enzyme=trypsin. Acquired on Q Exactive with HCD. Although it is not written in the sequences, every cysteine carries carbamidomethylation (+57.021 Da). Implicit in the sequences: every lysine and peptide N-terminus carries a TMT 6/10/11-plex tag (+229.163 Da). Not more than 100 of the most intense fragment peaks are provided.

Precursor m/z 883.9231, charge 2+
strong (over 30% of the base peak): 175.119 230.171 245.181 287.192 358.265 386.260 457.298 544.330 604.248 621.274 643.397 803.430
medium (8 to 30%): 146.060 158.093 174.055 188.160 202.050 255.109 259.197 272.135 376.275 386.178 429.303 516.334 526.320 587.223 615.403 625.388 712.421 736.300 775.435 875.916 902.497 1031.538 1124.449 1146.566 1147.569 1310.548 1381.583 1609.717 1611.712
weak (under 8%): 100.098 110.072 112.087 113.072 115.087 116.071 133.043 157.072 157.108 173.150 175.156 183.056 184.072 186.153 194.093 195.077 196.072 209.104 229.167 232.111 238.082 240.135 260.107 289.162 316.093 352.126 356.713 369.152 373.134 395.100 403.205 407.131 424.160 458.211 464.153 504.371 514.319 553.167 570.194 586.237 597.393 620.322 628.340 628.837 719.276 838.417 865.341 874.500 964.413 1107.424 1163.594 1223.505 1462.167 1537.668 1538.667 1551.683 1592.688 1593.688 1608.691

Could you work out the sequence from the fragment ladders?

For precursor m/z 883.9231 and charge 2+: neutral mass 1765.832 Da.

y series, read from the C-terminus, beginning at water plus a proton (19.018):
y1 175.119: +156.101 = R
y2 289.162: +114.043 = N
y3 403.205: +114.043 = N
y? 621.274: +218.069 = maybe A + M(+15.99), or M + S; order not shown
y? 736.300: +115.026 = D
y? 865.341: +129.041 = E
y? 964.413: +99.072 = V
y? 1124.449: +160.036 = C(+57.02)
y? 1223.505: +99.056 = V
y? 1310.548: +87.043 = S
y? 1381.583: +71.035 = A
The gap from the last y ion to the whole peptide (MH+) is 385.26, which corresponds to maybe R, or G + V, after taking off the terminal +229.16; order not shown

b series, N-terminal end first, starting from the mass of a proton (1.007):
b1 287.192: +286.185 = G with the terminal +229.16
b2 386.260: +99.068 = V
b3 457.298: +71.038 = A
b4 544.330: +87.032 = S
b5 643.397: +99.067 = V
b6 803.430: +160.033 = C(+57.02)
b7 902.497: +99.067 = V
b8 1031.538: +129.041 = E
b9 1146.566: +115.028 = D

From these steps alone: GVASVCVED[218.069]NNR.

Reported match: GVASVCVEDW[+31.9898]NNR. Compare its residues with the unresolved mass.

218.069 Da is W[+31.9898], whose residues add up to 218.069.
Whole peptide: calculated 1765.826 Da, measured 1765.832.

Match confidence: 90%
Assignments: immonium R-NH3 (112.087), immonium C(cam) (133.043), y1-H2O (157.108), y1-NH3 (158.093), y1 (175.119), whole tag (230.171), int. VC-CO (232.111), a1 (259.197), int. VC (260.107), y2-NH3 (272.135), b1 (287.192), y2 (289.162), a2 (358.265), y3-NH3 (386.178), b2 (386.260), y3 (403.205), a3 (429.303), b3 (457.298), a4 (516.334), b4-H2O (526.320), b4 (544.330), y4-NH3 (604.248), a5 (615.403), y4 (621.274), b5-H2O (625.388), b5 (643.397), y5-NH3 (719.276), y5 (736.300), a6 (775.435), b6 (803.430), y6 (865.341), a7 (874.500), b7 (902.497), y7 (964.413), b8 (1031.538), y8-NH3 (1107.424), y8 (1124.449), b9 (1146.566), b9 M+1 (1147.569), y9 (1223.505), y10 (1310.548), y11 (1381.583)